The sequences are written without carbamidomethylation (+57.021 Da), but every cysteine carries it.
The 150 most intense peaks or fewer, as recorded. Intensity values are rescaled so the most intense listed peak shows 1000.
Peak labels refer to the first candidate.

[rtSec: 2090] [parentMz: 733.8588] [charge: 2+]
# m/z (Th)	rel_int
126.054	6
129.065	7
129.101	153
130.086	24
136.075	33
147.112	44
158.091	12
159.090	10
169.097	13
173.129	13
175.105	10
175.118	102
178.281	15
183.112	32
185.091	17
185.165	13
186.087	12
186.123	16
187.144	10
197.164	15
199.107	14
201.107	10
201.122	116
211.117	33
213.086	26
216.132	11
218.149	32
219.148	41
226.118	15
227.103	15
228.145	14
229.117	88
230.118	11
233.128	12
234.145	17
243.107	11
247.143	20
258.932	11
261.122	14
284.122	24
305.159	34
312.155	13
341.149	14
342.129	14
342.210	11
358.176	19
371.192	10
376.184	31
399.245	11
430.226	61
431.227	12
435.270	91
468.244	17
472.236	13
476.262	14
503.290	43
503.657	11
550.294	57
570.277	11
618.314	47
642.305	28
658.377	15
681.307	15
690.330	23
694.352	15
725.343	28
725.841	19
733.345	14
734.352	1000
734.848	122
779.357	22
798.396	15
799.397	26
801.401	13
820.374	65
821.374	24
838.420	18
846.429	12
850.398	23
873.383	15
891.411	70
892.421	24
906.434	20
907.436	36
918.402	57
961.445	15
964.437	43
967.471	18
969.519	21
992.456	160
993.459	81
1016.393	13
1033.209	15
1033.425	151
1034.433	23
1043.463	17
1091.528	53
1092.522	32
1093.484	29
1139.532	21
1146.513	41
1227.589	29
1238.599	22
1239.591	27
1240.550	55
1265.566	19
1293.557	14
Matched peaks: y1 +R (175.118), y4 +QTV (503.290), y5 +D (618.314), y7 +SD (820.374), y8 +A (891.411), y9 +T (992.456), y10 +V (1091.528), y11 +F (1238.599), b2 +EV (229.117), b3 +F (376.184), y1-NH3 (158.091), b3-H2O (358.176), a2 (201.122), p-NH3(2+) (725.343), b2 M+1 (230.118), p-NH3(2+) M+1 (725.841), y7 M+1 (821.374), y8 M+1 (892.421), y9 M+1 (993.459), y10 M+1 (1092.522)
What it could be:
1. EVFVTASDDQTVR - 0.99
Modifications: none; Mass error: -1.3 ppm; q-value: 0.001

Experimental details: Sample details: organism: Dichocoenia stokesii; material: coral nubbin (tissue with skeleton). The proteins had been digested by trypsin. For these measurements the instrument was Orbitrap Fusion Lumos.